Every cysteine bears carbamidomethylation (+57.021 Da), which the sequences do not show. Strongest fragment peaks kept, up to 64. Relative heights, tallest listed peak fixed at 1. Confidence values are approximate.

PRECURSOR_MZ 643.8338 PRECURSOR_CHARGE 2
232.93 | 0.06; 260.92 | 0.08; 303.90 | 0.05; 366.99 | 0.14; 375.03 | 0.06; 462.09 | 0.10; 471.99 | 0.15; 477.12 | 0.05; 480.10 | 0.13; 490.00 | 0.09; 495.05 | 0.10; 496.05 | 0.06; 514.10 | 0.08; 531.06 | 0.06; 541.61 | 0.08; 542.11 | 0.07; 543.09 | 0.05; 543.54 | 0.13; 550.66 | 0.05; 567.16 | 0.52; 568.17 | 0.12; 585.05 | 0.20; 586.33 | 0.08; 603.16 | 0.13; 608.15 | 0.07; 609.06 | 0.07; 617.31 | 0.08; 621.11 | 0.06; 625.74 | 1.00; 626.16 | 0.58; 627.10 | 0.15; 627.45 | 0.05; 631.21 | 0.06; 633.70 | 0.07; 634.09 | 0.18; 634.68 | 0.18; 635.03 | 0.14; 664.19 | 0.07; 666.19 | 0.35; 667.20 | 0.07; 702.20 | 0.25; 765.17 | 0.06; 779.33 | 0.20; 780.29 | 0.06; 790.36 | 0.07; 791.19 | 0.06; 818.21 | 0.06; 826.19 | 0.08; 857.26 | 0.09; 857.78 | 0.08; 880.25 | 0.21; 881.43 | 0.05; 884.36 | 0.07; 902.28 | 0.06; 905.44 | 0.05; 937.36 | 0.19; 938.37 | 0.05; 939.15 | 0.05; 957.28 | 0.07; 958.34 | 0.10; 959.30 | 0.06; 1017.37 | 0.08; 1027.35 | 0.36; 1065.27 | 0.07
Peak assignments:
- y3+, 366.99
- y4-H2O+, 462.09
- y4+, 480.10
- b5-H2O+, 490.00
- y10++, 550.66
- y5+, 567.16
- y5+ iso1, 568.17
- b6-H2O+, 603.16
- b6+, 621.11
- precursor-H2O++, 634.68
- y6+, 666.19
- y6+ iso1, 667.20
- b7-H2O+, 702.20
- y7+, 779.33
- y7+ iso1, 780.29
- y8+, 880.25
- y8+ iso1, 881.43
- b9-H2O+, 902.28
- y9+, 937.36
- y9+ iso1, 938.37
- b10-H2O+, 1065.27
Top hit: EGYGTLVSLYGK (high, 99%)
Modifications: none
Theoretical neutral mass: 1285.6554 Da
Precursor error: -1.8 ppm
Matched intensity: 37%
Bond coverage: 8 of 11
Measured neutral mass: 1285.653 Da
Residues the ladder does not order: E1-G2, Y10-K12

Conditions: The sample was sourced from Rhizobium cf. leguminosarum. Sample conditions: material: whole cell lysate; treatment: sulfoquinovose. Enzyme used for proteolysis: trypsin. The peptide ions were fragmented by CID; the mass spectrometer was LTQ Orbitrap Elite. Fragments were measured at unit resolution, so match them within 0.5 m/z.